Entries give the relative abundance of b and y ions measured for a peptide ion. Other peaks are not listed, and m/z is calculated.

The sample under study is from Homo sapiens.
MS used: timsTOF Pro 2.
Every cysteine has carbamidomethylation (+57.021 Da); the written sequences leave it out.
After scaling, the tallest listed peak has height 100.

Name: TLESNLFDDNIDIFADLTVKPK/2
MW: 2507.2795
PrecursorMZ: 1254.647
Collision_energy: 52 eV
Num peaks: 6
545.2566 39 b5
572.3766 100 y5
871.5247 20 y8
1018.5931 46 y9
1262.5900 19 b11
1490.7009 19 b13

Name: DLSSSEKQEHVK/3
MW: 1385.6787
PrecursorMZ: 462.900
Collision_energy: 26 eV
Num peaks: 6
229.1183 25 b2
383.2401 15 y3
449.2431 46 y7++
579.7911 100 y10++
640.3413 28 y5
768.4363 12 y6

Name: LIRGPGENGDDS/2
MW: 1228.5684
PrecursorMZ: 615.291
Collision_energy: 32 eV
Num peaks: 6
383.2765 42 b3
723.4148 92 b7
837.4577 46 b8
894.4792 100 b9
1003.4075 19 y10
1009.5062 46 b10

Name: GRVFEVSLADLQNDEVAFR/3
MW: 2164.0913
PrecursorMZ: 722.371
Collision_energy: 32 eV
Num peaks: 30
322.1874 26 y2
388.2085 19 b7++
393.2245 18 y3
444.7505 43 b8++
460.2667 21 b4
480.2691 100 b9++
489.7356 38 y8++
492.2929 37 y4
537.7825 80 b10++
589.3093 33 b5
594.3246 45 b11++
621.3355 56 y5
639.3097 84 y11++
658.3539 16 b12++
688.3777 55 b6
715.3754 46 b13++
736.3624 7 y6
739.3677 58 y13++
775.4097 31 b7
850.4053 82 y7
888.4938 18 b8
959.5309 32 b9
978.4639 58 y8
1074.5579 19 b10
1091.5480 29 y9
1187.6418 7 b11
1206.5750 23 y10
1277.6121 32 y11
1315.7004 8 b12
1390.6962 18 y12

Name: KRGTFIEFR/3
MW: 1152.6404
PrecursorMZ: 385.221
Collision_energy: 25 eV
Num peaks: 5
322.1874 80 y2
443.2725 98 b4
451.2299 100 y3
564.3140 49 y4
590.3409 49 b5

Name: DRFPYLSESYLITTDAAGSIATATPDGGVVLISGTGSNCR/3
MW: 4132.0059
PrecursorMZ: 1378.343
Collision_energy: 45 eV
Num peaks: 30
335.1496 75 y2
536.2245 69 y4
593.2460 36 y5
751.3152 58 y7
792.4039 27 b6
794.8911 32 y16++
838.3472 41 y8
845.4149 96 y17++
951.4313 81 y9
966.9758 85 y20++
1044.4996 63 b19++
1064.5153 15 y10
1095.5446 38 y23++
1136.5602 44 b21++
1163.5837 15 y11
1187.0841 33 b22++
1222.6027 29 b23++
1258.5739 62 b10
1273.1265 100 b24++
1274.6190 22 y27++
1325.1428 51 y28++
1371.6580 30 b11
1381.6849 44 y29++
1438.2269 36 y30++
1485.7220 90 b29++
1588.7748 47 y16
1591.7982 14 b31++
1648.3403 15 b32++
1689.8225 47 y17
1691.8563 14 b33++